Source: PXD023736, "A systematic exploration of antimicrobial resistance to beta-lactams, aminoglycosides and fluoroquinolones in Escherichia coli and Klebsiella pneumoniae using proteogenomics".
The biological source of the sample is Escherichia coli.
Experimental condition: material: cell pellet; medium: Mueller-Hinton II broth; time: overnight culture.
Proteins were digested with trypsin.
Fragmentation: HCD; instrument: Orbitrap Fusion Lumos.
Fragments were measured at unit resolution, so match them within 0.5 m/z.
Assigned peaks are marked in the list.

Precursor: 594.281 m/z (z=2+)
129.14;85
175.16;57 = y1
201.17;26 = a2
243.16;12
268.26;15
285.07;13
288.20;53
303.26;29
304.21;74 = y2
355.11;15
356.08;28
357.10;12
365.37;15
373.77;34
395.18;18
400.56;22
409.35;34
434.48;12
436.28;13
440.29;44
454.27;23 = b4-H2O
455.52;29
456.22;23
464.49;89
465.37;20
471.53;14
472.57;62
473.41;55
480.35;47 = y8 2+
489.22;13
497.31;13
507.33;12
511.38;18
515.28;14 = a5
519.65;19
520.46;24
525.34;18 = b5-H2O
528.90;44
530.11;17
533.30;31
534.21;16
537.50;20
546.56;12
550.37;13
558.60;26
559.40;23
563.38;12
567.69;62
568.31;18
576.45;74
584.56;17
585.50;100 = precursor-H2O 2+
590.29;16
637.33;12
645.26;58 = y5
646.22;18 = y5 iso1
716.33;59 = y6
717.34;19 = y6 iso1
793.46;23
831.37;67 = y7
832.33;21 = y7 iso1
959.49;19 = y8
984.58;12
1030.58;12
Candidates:
1. EVKDAPEDER | 0.99
Chemical formula: C48H78N14O21
Backbone bonds with an ion: 6 of 9
Protein's organism: Escherichia coli